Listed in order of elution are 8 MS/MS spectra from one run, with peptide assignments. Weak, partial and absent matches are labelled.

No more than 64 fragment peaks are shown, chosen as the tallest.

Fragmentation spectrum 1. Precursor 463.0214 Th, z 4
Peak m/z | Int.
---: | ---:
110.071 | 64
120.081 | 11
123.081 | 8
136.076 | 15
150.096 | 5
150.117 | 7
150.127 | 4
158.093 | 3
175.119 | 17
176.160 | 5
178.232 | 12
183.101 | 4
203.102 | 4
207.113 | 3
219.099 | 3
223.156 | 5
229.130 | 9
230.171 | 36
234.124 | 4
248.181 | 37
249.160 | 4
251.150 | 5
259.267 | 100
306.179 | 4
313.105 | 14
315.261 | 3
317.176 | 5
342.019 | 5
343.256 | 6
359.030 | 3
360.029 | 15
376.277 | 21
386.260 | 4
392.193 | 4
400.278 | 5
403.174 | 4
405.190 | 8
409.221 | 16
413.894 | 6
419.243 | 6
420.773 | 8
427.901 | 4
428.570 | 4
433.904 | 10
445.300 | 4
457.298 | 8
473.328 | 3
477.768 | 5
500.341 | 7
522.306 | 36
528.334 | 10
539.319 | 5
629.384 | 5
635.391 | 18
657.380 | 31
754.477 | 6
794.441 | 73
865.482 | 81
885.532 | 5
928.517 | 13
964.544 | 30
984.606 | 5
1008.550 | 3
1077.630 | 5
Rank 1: (+229.16)-IGGAEHAVLHLLYAR [secure, 99%]
Elemental formula: C82[13C]4H138N23[15N]O21; Bond coverage: 13 of 14; Taxon: Bacillus subtilis; Neutral mass: 1848.056 Da
Identified fragments: 865.48 b7, 794.44 b6, 110.07 immonium H, 522.31 y4, 230.17 cleaved tag, 657.38 b5, 964.54 b8, 635.39 y5, 175.12 y1, 409.22 y3, 136.08 immonium Y, 528.33 b4, 229.13 y2-NH3, 457.30 b3, 500.34 a4, 343.26 b1, 1077.63 b9, 400.28 b2, 629.38 a5, 984.61 y8, 539.32 b9^2, 885.53 y7, 251.15 internal LH, 223.16 internal LH-CO, 392.19 y3-NH3, 315.26 a1, 158.09 y1-NH3

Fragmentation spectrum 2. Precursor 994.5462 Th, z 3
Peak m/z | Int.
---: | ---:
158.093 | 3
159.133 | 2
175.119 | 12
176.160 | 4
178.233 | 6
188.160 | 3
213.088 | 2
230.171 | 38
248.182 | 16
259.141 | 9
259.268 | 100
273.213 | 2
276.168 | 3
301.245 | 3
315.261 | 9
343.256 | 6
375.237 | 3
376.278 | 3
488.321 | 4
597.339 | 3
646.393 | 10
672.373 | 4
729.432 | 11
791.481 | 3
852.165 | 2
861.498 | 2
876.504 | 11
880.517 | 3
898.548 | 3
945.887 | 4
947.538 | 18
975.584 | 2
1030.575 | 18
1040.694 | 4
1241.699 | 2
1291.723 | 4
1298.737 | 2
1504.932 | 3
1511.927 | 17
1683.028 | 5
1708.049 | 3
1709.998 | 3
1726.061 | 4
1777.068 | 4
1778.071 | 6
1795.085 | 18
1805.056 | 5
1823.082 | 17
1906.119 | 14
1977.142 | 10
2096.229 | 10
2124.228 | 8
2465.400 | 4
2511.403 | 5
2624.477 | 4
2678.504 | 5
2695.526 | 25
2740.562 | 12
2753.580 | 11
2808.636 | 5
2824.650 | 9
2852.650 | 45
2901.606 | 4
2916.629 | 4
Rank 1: LK(+229.16)K(+229.16)PDVSLGDITNM(+15.99)AFMGTIVTR [uncertain, 45%] or LK(+229.16)K(+229.16)PDVSLGDITNMAFM(+15.99)GTIVTR [uncertain, 45%]
Taxon: Bacillus subtilis; Neutral mass: 2980.617 Da
Identified fragments, taking the likeliest candidate: 230.17 cleaved tag, 1511.93 b10, 1823.08 b13-NH3, 175.12 y1, 646.39 y6, 259.14 y2-NH3, 488.32 y4, 1040.69 b5, 1726.06 b12, 276.17 y2, 1708.05 b12-H2O, 375.24 y3, 158.09 y1-NH3

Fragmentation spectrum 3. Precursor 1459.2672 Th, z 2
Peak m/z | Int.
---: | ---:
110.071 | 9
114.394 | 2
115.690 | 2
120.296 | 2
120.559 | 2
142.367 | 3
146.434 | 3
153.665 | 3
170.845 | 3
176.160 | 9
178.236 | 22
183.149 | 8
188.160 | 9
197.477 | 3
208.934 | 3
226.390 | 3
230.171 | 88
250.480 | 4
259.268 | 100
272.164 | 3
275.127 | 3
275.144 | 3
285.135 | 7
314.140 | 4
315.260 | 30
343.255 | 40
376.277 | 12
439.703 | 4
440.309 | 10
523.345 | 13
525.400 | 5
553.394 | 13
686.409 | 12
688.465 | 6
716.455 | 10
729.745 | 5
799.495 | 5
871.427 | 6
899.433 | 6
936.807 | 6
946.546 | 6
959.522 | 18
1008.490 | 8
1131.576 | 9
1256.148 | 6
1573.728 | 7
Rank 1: (+229.16)-LPIYTETGHHFFLGDC(+57.02)LYFK(+229.16) at M+1 [secure, 99%]
Elemental formula: C134[13C]8H204N28[15N]2O34S; Bond coverage: 11 of 19; Taxon: Bacillus subtilis; Neutral mass: 2916.520 Da (M+1 peak)
Identified fragments: 230.17 cleaved tag, 343.26 b1, 315.26 a1, 959.52 y5, 523.35 y2, 553.39 b3, 376.28 y1, 686.41 y3, 716.46 b4, 440.31 b2, 1131.58 y7, 110.07 immonium H, 946.55 b6, 688.47 a4, 525.40 a3, 799.50 y4

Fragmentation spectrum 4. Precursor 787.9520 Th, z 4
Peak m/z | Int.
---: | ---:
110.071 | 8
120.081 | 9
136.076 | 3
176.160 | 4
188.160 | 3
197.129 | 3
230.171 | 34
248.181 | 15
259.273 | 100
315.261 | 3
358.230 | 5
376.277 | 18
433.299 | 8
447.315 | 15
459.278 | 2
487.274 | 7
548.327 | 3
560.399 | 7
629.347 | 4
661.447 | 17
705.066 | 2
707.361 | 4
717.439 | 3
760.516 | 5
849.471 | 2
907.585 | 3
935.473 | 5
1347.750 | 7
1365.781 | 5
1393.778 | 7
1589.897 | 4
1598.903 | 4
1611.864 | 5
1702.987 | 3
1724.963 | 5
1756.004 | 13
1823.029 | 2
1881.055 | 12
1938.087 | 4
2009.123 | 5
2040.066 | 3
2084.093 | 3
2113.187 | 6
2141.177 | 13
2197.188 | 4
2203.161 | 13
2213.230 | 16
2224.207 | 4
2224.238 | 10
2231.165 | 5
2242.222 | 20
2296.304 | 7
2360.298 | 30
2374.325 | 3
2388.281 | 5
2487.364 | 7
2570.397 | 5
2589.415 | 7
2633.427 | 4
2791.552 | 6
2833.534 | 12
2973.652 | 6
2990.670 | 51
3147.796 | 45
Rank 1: no confident match
Neutral mass: 3147.779 Da

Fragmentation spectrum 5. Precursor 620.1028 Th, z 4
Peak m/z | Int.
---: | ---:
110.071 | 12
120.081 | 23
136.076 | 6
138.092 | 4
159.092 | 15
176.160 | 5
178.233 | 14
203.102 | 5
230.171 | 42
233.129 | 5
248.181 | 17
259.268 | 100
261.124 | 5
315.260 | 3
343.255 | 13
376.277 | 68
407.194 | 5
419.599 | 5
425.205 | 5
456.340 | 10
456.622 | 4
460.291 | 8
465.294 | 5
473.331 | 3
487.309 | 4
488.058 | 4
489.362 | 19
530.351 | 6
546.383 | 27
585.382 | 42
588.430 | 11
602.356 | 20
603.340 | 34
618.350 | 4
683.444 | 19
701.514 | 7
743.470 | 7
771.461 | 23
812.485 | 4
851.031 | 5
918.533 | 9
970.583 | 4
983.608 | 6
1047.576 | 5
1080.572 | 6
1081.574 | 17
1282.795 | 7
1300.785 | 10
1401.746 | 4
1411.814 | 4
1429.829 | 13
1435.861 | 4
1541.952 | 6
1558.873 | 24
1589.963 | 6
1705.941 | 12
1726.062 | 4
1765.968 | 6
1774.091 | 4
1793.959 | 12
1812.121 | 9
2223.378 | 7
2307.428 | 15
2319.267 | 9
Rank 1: (+229.16)-LIEWFEEMK(+229.16)EHGIK(+229.16) at M+1 [secure, 99%]
Elemental formula: C107[13C]12H185N22[15N]3O29S; Bond coverage: 12 of 13; Taxon: Bacillus subtilis; Neutral mass: 2476.382 Da (M+1 peak)
Identified fragments: 376.28 y1, 585.38 b3, 230.17 cleaved tag, 546.38 y3, 1558.87 y9, 771.46 b4, 120.08 immonium F, 489.36 y2, 683.44 y4, 159.09 immonium W, 1429.83 y8, 343.26 b1, 110.07 immonium H, 1705.94 y10, 1793.96 b10, 456.34 b2, 1300.79 y7, 918.53 b5, 743.47 a4, 1765.97 a10, 1047.58 b6, 618.35 internal EMK(+229.16), 1411.81 y8-H2O, 487.31 internal K(+229.16)E, 812.49 y5, 315.26 a1

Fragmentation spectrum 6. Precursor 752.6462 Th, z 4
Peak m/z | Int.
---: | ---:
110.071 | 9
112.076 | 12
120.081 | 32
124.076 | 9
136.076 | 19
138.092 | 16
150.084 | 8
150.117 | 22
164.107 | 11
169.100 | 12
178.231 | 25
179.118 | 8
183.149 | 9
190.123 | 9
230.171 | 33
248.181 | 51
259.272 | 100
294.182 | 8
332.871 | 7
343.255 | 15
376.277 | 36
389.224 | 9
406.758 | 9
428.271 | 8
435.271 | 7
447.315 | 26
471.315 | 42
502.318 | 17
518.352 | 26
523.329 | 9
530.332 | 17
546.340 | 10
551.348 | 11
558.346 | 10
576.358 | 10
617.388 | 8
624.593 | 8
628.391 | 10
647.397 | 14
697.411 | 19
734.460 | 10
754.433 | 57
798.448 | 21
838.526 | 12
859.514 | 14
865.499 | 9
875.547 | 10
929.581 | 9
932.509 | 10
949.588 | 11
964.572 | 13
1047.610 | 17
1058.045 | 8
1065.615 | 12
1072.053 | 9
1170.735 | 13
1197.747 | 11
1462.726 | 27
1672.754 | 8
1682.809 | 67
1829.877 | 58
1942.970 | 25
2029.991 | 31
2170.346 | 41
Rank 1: no peptide assigned
Neutral mass: 3006.556 Da

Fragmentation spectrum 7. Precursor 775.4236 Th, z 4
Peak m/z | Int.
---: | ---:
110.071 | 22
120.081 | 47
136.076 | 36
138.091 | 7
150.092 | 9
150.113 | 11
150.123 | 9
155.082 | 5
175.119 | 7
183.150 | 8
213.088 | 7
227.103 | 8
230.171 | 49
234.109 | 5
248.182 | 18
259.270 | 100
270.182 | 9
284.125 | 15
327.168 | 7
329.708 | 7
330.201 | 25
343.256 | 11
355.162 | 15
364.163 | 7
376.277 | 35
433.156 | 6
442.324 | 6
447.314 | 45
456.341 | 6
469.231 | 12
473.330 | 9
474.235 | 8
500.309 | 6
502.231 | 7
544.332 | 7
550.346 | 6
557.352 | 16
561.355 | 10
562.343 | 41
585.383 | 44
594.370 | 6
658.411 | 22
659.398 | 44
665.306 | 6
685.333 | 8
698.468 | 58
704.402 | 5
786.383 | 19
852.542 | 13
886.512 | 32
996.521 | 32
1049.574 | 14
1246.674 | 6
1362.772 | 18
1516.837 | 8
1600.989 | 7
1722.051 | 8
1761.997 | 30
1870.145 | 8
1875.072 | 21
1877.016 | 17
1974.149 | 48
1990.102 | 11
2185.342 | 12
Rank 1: (+229.16)-LVDLTN(+0.98)YLLTHPHELIPLTFFSER [probable, 85%]
Elemental formula: C143[13C]4H225N32[15N]O40; Bond coverage: 11 of 23; Taxon: Bacillus subtilis; Neutral mass: 3097.665 Da
Identified fragments: 230.17 cleaved tag, 120.08 immonium F, 136.08 immonium Y, 886.51 b6, 996.52 y8, 110.07 immonium H, 786.38 y6, 1877.02 b14, 557.35 b3, 1049.57 b7, 1990.10 b15, 343.26 b1, 685.33 y5, 175.12 y1, 364.16 internal PHE, 442.32 b2

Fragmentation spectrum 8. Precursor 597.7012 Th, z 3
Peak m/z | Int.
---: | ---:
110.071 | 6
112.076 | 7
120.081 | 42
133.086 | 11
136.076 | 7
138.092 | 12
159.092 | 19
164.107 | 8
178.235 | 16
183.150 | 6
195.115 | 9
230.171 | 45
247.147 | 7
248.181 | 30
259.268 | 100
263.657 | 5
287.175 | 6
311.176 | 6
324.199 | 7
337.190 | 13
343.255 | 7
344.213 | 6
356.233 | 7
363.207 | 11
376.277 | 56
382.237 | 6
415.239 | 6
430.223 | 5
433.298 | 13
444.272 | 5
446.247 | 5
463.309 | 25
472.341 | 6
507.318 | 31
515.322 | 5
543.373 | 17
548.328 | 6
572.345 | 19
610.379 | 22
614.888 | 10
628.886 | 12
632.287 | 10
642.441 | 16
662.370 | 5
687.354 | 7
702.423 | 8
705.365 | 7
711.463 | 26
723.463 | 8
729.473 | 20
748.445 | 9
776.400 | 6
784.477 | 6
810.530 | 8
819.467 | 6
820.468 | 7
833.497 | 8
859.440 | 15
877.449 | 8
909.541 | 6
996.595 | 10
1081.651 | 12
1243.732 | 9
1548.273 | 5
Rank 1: (+229.16)-VTIVSVIDNLMK(+229.16) at M+1 [probable, 90%]
Elemental formula: C75[13C]8H146N16[15N]2O22S; Bond coverage: 5 of 11; Taxon: Bacillus subtilis; Neutral mass: 1790.082 Da (M+1 peak)
Identified fragments: 376.28 y1, 230.17 cleaved tag, 507.32 y2, 711.46 b5-H2O, 729.47 b5, 543.37 b3, 642.44 b4, 810.53 b6-H2O

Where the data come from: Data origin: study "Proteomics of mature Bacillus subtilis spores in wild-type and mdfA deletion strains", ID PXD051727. The sample is from Bacillus subtilis PY79. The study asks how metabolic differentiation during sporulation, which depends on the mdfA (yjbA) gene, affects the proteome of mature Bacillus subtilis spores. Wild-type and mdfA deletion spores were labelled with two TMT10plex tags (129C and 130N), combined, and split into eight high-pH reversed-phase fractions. Recorded for this sample: strain: PY79; material: mature spores; extract: high pH reversed-phase peptide fraction; fraction: 7. Protein digestion was performed with trypsin. Source instrument: Orbitrap Fusion.